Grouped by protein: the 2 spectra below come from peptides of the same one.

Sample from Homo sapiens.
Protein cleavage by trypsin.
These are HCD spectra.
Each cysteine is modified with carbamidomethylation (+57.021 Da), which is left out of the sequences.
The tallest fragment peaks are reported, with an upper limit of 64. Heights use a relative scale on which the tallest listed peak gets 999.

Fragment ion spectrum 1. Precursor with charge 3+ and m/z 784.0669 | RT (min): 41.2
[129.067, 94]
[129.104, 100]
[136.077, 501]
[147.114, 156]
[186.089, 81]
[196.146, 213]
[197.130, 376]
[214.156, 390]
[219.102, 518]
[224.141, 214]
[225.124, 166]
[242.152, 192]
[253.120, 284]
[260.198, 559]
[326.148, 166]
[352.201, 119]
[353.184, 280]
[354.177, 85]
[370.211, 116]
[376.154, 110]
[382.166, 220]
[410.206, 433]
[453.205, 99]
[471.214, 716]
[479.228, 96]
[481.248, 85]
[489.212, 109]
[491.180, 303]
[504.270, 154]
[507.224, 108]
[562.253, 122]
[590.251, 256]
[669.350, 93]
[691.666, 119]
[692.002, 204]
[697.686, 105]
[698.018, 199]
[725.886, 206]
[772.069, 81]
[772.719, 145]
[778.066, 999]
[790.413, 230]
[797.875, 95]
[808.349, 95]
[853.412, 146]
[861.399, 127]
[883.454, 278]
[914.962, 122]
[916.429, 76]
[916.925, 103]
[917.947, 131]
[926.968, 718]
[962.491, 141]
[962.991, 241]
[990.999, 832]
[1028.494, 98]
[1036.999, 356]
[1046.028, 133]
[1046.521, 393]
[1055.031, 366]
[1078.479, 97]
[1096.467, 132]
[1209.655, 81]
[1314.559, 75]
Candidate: QLQGASWELQSLRPHDEDIK
Chance of being right: 0.99
Other candidates: none found
Peak assignments: GA internal 129.067; y1-H2O 129.104; y1 147.114; QG internal 186.089; a2 214.156; b2-H2O 224.141; b2-NH3 225.124; b2 242.152; y2 260.198; b3-H2O 352.201; b3-NH3 353.184; b3 370.211; b4-NH3 410.206; b5-NH3 481.248; y4 504.270; y11 2+ 669.350; y12 2+ 725.886; precursor-H2O 3+ 778.066; y13 2+ 790.413; y7 853.412; y14 2+ 883.454; b16-H2O 2+ 914.962; y15 2+ 926.968; y16 2+ 962.491; y16 2+ isotope 962.991; y17 2+ 990.999; b18-H2O 2+ 1036.999; y18-H2O 2+ 1046.028; y18-NH3 2+ 1046.521; y18 2+ 1055.031

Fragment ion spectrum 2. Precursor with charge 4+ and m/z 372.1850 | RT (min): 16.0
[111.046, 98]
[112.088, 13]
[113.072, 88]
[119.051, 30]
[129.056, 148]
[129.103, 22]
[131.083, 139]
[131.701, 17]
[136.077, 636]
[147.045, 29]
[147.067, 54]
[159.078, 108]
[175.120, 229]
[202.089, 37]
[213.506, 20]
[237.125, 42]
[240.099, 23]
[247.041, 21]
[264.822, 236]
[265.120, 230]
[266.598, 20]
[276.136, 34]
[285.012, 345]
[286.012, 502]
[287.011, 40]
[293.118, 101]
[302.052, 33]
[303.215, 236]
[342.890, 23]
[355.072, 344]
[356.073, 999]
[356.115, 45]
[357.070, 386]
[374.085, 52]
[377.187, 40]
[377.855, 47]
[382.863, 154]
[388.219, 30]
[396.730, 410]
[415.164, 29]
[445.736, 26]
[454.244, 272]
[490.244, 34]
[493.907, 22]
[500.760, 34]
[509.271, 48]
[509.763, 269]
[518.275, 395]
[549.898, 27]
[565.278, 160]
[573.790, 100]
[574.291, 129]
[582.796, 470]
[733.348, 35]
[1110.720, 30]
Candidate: GTYEQDGRFEKR
Chance of being right: 0.99
Other candidates: none found
Peak assignments: R-NH3 immonium 112.088; a2 131.083; Y immonium 136.077; b2 159.078; y1 175.120; TY-CO internal 237.125; y6 3+ 264.822; TY internal 265.120; YE internal 293.118; y2 303.215; y6-NH3 2+ 388.219; y6 2+ 396.730; y7-NH3 2+ 445.736; y7 2+ 454.244; GRFE internal 490.244; y8-H2O 2+ 509.271; y8-NH3 2+ 509.763; y8 2+ 518.275; y9-H2O 2+ 573.790; y9-H2O 2+ isotope 574.291; y9 2+ 582.796

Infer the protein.
Zinc finger protein 396 (ZNF396, Q96N95).

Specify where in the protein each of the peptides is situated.
QLQGASWELQSLRPHDEDIK (173-192), GTYEQDGRFEKR (230-241).

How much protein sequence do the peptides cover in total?
Out of 335 residues, 32; that is 10%.